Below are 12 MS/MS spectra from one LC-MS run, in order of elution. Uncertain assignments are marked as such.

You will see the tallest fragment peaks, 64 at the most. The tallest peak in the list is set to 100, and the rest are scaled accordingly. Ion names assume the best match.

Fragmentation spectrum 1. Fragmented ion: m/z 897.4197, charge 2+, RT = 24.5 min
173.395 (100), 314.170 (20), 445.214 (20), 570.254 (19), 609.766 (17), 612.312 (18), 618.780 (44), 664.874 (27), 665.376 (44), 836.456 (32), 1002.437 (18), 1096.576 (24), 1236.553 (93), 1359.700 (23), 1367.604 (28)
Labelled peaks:
| m/z | ion |
|---|---|
| 314.170 | b3 |
| 445.214 | int EAIM |
| 570.254 | y9²⁺ |
| 609.766 | y10-H2O²⁺ |
| 612.312 | y5 |
| 618.780 | y10²⁺ |
| 1002.437 | y8 |
| 1236.553 | y10 |
| 1367.604 | y11 |
Best hit: IEAIMPHTEC[Carbamidomethyl]PPNER
Estimated confidence: probable
Not ruled out: none
Share of listed intensity explained: 53% | Protein match: Transcription termination/antitermination protein NusA (nusA, A0A0D8FWS4) | Protein's organism: Ferrimicrobium acidiphilum | Precursor neutral mass: 1792.825 Da

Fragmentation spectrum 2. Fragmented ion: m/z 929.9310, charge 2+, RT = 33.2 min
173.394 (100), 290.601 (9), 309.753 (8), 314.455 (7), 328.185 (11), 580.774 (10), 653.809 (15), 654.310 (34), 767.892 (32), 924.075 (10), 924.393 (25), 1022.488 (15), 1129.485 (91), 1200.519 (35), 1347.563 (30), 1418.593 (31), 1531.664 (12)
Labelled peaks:
| m/z | ion |
|---|---|
| 328.185 | b3 |
| 1129.485 | y9 |
| 1200.519 | y10 |
| 1347.563 | y11 |
| 1418.593 | y12 |
| 1531.664 | y13 |
Best hit: EVVLAM[Oxidation]APSSEDEYFR
Estimated confidence: probable
Not ruled out: none
Share of listed intensity explained: 44% | Protein match: Aspartyl/glutamyl-tRNA(Asn/Gln) amidotransferase subunit C (gatC, A0A0D8FX02) | Protein's organism: Ferrimicrobium acidiphilum | Precursor neutral mass: 1857.847 Da

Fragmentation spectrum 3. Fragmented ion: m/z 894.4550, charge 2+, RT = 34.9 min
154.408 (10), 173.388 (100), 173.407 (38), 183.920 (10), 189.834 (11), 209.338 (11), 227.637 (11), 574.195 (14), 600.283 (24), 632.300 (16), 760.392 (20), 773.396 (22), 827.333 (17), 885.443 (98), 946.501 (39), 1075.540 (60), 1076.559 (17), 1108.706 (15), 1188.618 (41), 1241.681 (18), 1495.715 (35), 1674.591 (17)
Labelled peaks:
| m/z | ion |
|---|---|
| 600.283 | b5 |
| 632.300 | y6 |
| 760.392 | y7 |
| 773.396 | y14²⁺ |
| 885.443 | parent-H2O²⁺ |
| 946.501 | y9 |
| 1075.540 | y10 |
| 1188.618 | y11 |
Best hit: ELDELLESVKADEAAR
Estimated confidence: probable
Not ruled out: none
Share of listed intensity explained: 50% | Protein match: Thioredoxin (trxA1, A0A0D8FWZ9) | Protein's organism: Ferrimicrobium acidiphilum | Precursor neutral mass: 1786.895 Da

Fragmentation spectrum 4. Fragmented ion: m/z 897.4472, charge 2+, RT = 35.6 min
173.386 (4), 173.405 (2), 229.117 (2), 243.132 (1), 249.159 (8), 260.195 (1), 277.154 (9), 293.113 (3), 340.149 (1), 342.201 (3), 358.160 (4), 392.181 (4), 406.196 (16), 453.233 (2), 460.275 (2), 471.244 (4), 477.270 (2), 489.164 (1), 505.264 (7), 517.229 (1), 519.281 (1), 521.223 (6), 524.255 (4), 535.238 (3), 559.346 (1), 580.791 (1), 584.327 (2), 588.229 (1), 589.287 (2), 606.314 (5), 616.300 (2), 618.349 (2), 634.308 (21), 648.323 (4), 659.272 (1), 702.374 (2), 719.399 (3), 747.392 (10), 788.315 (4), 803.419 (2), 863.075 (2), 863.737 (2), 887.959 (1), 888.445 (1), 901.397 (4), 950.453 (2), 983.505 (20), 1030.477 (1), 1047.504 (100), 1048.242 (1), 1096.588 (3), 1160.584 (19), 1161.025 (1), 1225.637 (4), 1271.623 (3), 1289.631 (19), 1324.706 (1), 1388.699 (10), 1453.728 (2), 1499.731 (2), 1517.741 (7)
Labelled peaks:
| m/z | ion |
|---|---|
| 229.117 | int EV |
| 243.132 | int EI |
| 249.159 | a2 |
| 260.195 | y2 |
| 277.154 | b2 |
| 293.113 | int YE |
| 340.149 | int EVE-H2O |
| 342.201 | int VEI |
| 358.160 | int EVE |
| 392.181 | int YEV |
| 406.196 | b3 |
| 460.275 | y4 |
| 471.244 | int EVEI |
| 477.270 | a4 |
| 489.164 | int PM[Oxidation]ED |
| 505.264 | b4 |
| 521.223 | int YEVE |
| 524.255 | y9²⁺ |
| 559.346 | y5 |
| 580.791 | y10²⁺ |
| 588.229 | int PM[Oxidation]EDV |
| 606.314 | a5 |
| 616.300 | b5-H2O |
| 634.308 | b5 |
| 659.272 | int PM[Oxidation]EDVA |
| 719.399 | a6 |
| 747.392 | b6 |
| 803.419 | y7 |
| 888.445 | parent-H2O²⁺ |
| 950.453 | y8 |
| 983.505 | y9-CH4SO |
| 1030.477 | y9-NH3 |
| 1047.504 | y9 |
| 1096.588 | y10-CH4SO |
| 1160.584 | y10 |
| 1225.637 | y11-CH4SO |
| 1271.623 | y11-H2O |
| 1289.631 | y11 |
| 1324.706 | y12-CH4SO |
| 1388.699 | y12 |
| 1499.731 | y13-H2O |
| 1517.741 | y13 |
Best hit: IYEVEIPM[Oxidation]EDVAEIK
Estimated confidence: confident
Not ruled out: none
Share of listed intensity explained: 88% | Protein match: Transcription termination/antitermination protein NusG (nusG, A0A0D8FWQ0) | Protein's organism: Ferrimicrobium acidiphilum | Precursor neutral mass: 1792.880 Da

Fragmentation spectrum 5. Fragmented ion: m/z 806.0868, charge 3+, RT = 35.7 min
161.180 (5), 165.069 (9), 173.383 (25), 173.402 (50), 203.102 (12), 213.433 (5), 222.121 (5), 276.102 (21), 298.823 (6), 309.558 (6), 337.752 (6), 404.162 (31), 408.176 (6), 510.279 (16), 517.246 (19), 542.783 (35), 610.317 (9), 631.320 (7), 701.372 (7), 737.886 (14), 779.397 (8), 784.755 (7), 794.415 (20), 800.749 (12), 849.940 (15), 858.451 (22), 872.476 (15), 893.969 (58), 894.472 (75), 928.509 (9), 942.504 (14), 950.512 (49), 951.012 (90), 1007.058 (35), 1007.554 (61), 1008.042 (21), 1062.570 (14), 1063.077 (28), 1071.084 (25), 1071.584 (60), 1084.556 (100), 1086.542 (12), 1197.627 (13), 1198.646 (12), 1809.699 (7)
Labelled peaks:
| m/z | ion |
|---|---|
| 276.102 | b2 |
| 404.162 | b3 |
| 510.279 | y4 |
| 517.246 | b4 |
| 542.783 | y9²⁺ |
| 701.372 | b6 |
| 784.755 | parent-CH4SO³⁺ |
| 794.415 | y13²⁺ |
| 849.940 | y14-NH3²⁺ |
| 858.451 | y14²⁺ |
| 872.476 | y7 |
| 893.969 | y15²⁺ |
| 894.472 | y15²⁺ isotope |
| 942.504 | b8 |
| 950.512 | y16²⁺ |
| 951.012 | y16²⁺ isotope |
| 1007.058 | y17²⁺ |
| 1007.554 | y17²⁺ isotope |
| 1062.570 | y18-NH3²⁺ |
| 1063.077 | y18-NH3²⁺ isotope |
| 1071.084 | y18²⁺ |
| 1071.584 | y18²⁺ isotope |
| 1084.556 | y9 |
Best hit: M[Oxidation]QQLLAQLNYLPDSFKPTHR
Estimated confidence: confident
Not ruled out: none
Share of listed intensity explained: 76% | Protein match: L,D-transpeptidase catalytic domain (FEAC_15050, A0A0D8FTX7) | Protein's organism: Ferrimicrobium acidiphilum | Precursor neutral mass: 2415.239 Da

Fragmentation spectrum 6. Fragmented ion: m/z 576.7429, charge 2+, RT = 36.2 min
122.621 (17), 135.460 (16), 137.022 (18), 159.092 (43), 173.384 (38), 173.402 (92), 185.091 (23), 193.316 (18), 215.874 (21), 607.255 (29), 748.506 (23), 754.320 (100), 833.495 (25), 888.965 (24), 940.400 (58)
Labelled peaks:
| m/z | ion |
|---|---|
| 159.092 | W immonium |
| 185.091 | a2 |
| 607.255 | y5 |
| 754.320 | y6 |
| 940.400 | y7 |
Best hit: DPWFEMGDR
Estimated confidence: probable
Not ruled out: none
Share of listed intensity explained: 46% | Protein match: Ribonuclease J 1 (rnjA, A0A0D8FVU2) | Protein's organism: Ferrimicrobium acidiphilum | Precursor neutral mass: 1151.471 Da

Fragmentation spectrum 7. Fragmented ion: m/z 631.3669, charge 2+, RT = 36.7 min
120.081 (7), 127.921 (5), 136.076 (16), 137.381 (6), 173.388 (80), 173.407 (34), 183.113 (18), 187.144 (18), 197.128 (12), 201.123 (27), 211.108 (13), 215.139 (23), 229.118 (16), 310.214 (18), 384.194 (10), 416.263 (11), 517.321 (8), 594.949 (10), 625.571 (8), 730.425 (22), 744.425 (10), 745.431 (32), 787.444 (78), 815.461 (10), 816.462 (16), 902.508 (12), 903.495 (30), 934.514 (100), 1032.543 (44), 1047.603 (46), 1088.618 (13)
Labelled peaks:
| m/z | ion |
|---|---|
| 120.081 | F immonium |
| 187.144 | a2 |
| 197.128 | b2-H2O |
| 215.139 | b2 |
| 310.214 | b3-H2O |
| 416.263 | y4 |
| 730.425 | y7 |
| 787.444 | y8 |
| 934.514 | y9 |
| 1047.603 | y10 |
Best hit: ITIFGSQVLAGR
Estimated confidence: probable
Not ruled out: none
Share of listed intensity explained: 44% | Protein match: H(+)/Cl(-) exchange transporter ClcA (clcA, A0A0D8FWP2) | Protein's organism: Ferrimicrobium acidiphilum | Precursor neutral mass: 1260.719 Da

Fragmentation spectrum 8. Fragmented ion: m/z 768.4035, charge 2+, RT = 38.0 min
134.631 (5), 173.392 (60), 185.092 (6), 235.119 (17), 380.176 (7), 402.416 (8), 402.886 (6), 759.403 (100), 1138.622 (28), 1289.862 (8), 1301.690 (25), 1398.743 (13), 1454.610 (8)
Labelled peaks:
| m/z | ion |
|---|---|
| 235.119 | b2 |
| 380.176 | b3-H2O |
| 759.403 | parent-H2O²⁺ |
| 1138.622 | y10 |
| 1301.690 | y11 |
| 1398.743 | y12 |
Best hit: HPYTFSLFASIPR
Estimated confidence: probable
Not ruled out: none
Share of listed intensity explained: 65% | Protein match: Glutathione import ATP-binding protein GsiA (gsiA1, A0A0D8FYT6) | Protein's organism: Ferrimicrobium acidiphilum | Precursor neutral mass: 1534.792 Da

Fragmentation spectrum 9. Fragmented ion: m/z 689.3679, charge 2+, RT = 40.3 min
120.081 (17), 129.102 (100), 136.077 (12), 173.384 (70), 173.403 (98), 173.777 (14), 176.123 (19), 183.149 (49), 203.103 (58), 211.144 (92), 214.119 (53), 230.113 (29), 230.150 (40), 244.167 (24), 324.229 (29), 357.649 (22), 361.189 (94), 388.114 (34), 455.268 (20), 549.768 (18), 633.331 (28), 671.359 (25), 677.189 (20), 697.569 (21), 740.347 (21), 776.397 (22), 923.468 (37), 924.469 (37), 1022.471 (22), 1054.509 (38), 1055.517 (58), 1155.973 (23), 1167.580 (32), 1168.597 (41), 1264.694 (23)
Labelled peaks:
| m/z | ion |
|---|---|
| 120.081 | F immonium |
| 183.149 | a2 |
| 211.144 | b2 |
| 244.167 | y2 |
| 324.229 | b3 |
| 455.268 | b4 |
| 671.359 | b6-H2O |
| 776.397 | y7 |
| 923.468 | y8 |
| 924.469 | y8 isotope |
| 1054.509 | y9 |
| 1167.580 | y10 |
Best hit: LPLMFSLC[Carbamidomethyl]ATKP
Estimated confidence: probable
Not ruled out: none
Share of listed intensity explained: 32% | Protein match: Ubiquinone biosynthesis O-methyltransferase (ubiG2, A0A0D8FUY8) | Protein's organism: Ferrimicrobium acidiphilum | Precursor neutral mass: 1376.721 Da

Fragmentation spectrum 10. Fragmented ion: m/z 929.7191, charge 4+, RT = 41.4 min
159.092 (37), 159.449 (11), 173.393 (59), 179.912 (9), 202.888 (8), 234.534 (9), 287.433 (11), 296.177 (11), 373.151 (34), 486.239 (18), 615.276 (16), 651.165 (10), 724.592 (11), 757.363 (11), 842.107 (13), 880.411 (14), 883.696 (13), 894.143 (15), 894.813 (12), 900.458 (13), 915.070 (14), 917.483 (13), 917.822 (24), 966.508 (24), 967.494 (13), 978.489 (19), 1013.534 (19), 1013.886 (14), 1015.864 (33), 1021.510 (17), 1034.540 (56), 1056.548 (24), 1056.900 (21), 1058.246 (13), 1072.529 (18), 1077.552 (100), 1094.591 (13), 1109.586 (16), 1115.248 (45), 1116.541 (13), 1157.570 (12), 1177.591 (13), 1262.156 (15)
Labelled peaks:
| m/z | ion |
|---|---|
| 159.092 | W immonium |
| 373.151 | b3 |
| 486.239 | b4 |
| 615.276 | b5 |
| 757.363 | y13²⁺ |
| 880.411 | y8 |
| 917.483 | y26³⁺ |
| 917.822 | y26³⁺ isotope |
| 966.508 | y27³⁺ |
| 1021.510 | y19²⁺ |
| 1034.540 | y29³⁺ |
| 1077.552 | y30³⁺ |
| 1115.248 | y31³⁺ |
| 1262.156 | y24²⁺ |
Best hit: GEWIEGFFARPLGLTSVGSVVVIHHM[Oxidation]PGYDEATK
Estimated confidence: probable
Not ruled out: none
Share of listed intensity explained: 48% | Protein match: Carboxymethylenebutenolidase (clcD2, A0A0D8FRK6) | Protein's organism: Ferrimicrobium acidiphilum | Precursor neutral mass: 3714.847 Da

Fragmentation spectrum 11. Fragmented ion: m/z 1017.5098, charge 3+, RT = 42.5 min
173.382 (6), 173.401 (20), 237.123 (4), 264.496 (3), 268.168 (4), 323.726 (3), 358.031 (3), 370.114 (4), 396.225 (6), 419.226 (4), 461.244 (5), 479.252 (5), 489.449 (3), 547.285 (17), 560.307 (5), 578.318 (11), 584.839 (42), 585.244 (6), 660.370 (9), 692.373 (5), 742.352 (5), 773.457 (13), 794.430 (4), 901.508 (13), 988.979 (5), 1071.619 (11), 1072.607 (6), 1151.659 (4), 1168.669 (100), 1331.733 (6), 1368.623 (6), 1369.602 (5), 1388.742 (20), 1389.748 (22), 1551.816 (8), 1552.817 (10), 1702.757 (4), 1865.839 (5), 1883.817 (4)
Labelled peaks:
| m/z | ion |
|---|---|
| 237.123 | a2 |
| 268.168 | int PGL |
| 396.225 | int PGLQ |
| 419.226 | y4 |
| 461.244 | b4-H2O |
| 479.252 | b4 |
| 547.285 | y6 |
| 560.307 | b5-H2O |
| 578.318 | b5 |
| 584.839 | y12²⁺ |
| 660.370 | y7 |
| 773.457 | y8 |
| 901.508 | y9 |
| 1071.619 | y11 |
| 1151.659 | y12-NH3 |
| 1168.669 | y12 |
| 1331.733 | y13 |
| 1368.623 | b13-H2O |
| 1369.602 | b13-NH3 |
| 1388.742 | y14 |
| 1389.748 | y14 isotope |
| 1551.816 | y15 |
| 1552.817 | y15 isotope |
| 1702.757 | b16-NH3 |
| 1865.839 | b17-NH3 |
Best hit: TYTLVNTGSTSC[Carbamidomethyl]TLYGYPGLQLLGASGQK
Estimated confidence: probable
Not ruled out: none
Share of listed intensity explained: 82% | Protein match: DUF4232 domain-containing protein (FEAC_03240, A0A0D8FYV9) | Protein's organism: Ferrimicrobium acidiphilum | Precursor neutral mass: 3049.508 Da

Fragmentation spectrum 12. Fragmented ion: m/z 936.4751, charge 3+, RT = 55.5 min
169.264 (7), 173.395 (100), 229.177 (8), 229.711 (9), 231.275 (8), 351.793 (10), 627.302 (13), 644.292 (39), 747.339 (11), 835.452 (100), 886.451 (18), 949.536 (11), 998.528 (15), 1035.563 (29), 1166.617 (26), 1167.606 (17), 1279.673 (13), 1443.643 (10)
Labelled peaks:
| m/z | ion |
|---|---|
| 644.292 | b6 |
| 835.452 | y7 |
| 1035.563 | y9 |
| 1166.617 | y10 |
| 1279.673 | y11 |
Best hit: VDTEAQPELAQAFQIMSIPTLMAFR
Estimated confidence: possible
Not ruled out: none
Precursor neutral mass: 2806.403 Da

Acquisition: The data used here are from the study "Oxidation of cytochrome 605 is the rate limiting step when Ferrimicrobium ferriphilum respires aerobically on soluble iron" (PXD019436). The analysed material came from Ferrimicrobium acidiphilum DSM 19497. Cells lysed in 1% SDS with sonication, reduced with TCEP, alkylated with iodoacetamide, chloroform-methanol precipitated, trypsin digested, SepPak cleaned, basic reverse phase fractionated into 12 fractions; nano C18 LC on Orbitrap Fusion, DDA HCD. The peptides come from proteins digested with trypsin. Fragmentation was carried out by HCD, with Orbitrap Fusion as the instrument.